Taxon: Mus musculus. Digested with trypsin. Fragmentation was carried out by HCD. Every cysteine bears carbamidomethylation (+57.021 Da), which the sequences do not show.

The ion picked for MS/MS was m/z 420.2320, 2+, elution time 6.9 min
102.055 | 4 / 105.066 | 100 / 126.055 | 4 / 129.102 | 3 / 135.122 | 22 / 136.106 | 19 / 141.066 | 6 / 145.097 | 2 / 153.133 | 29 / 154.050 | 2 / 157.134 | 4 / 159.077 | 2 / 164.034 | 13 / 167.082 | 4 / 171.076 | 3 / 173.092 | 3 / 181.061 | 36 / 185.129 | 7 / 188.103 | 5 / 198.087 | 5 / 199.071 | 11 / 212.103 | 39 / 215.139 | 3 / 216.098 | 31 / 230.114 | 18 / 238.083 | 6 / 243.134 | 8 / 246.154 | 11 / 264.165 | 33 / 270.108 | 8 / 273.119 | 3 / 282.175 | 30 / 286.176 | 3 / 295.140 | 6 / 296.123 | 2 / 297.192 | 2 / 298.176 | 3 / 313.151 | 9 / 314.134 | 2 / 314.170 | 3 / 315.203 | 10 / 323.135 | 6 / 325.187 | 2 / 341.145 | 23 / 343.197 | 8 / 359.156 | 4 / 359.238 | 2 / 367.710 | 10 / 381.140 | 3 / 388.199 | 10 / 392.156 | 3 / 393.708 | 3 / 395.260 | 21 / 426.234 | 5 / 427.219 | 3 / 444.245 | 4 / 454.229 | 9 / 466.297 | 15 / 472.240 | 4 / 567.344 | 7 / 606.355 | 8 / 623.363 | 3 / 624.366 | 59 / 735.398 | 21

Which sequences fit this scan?
SQGTALEK[+6.0201]
Estimated probability: 99%

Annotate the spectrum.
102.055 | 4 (imm E) / 105.066 | 100 (?) / 126.055 | 4 (?) / 129.102 | 3 (?) / 135.122 | 22 (y1-H2O) / 136.106 | 19 (y1-NH3) / 141.066 | 6 (internal-GT-H2O) / 145.097 | 2 (internal-TA-CO) / 153.133 | 29 (y1) / 154.050 | 2 (?) / 157.134 | 4 (internal-AL-CO) / 159.077 | 2 (internal-GT) / 164.034 | 13 (?) / 167.082 | 4 (?) / 171.076 | 3 (?) / 173.092 | 3 (internal-TA) / 181.061 | 36 (?) / 185.129 | 7 (internal-AL) / 188.103 | 5 (a2) / 198.087 | 5 (b2-H2O) / 199.071 | 11 (b2-NH3) / 212.103 | 39 (internal-GTA-H2O) / 215.139 | 3 (internal-LE-CO) / 216.098 | 31 (b2) / 230.114 | 18 (internal-GTA) / 238.083 | 6 (?) / 243.134 | 8 (internal-LE) / 246.154 | 11 (?) / 264.165 | 33 (y2-H2O) / 270.108 | 8 (?) / 273.119 | 3 (b3) / 282.175 | 30 (y2) / 286.176 | 3 (internal-TAL) / 295.140 | 6 (?) / 296.123 | 2 (?) / 297.192 | 2 (?) / 298.176 | 3 (?) / 313.151 | 9 (?) / 314.134 | 2 (?) / 314.170 | 3 (internal-ALE) / 315.203 | 10 (?) / 323.135 | 6 (?) / 325.187 | 2 (?) / 341.145 | 23 (?) / 343.197 | 8 (internal-GTAL) / 359.156 | 4 (?) / 359.238 | 2 (?) / 367.710 | 10 (y7-H2O^2+) / 381.140 | 3 (?) / 388.199 | 10 (?) / 392.156 | 3 (?) / 393.708 | 3 (?) / 395.260 | 21 (y3) / 426.234 | 5 (?) / 427.219 | 3 (?) / 444.245 | 4 (?) / 454.229 | 9 (?) / 466.297 | 15 (y4) / 472.240 | 4 (?) / 567.344 | 7 (y5) / 606.355 | 8 (y6-H2O) / 623.363 | 3 (?) / 624.366 | 59 (y6) / 735.398 | 21 (y7-NH3)

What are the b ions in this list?
b2 and b3.

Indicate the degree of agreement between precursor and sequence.
The calculated m/z equals 420.2319; accordingly, the error equals +0.3 ppm.

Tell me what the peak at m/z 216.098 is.
m/z: 216.098 | Ion: b2 | Description: the first 2 residues (SQ), charge 1+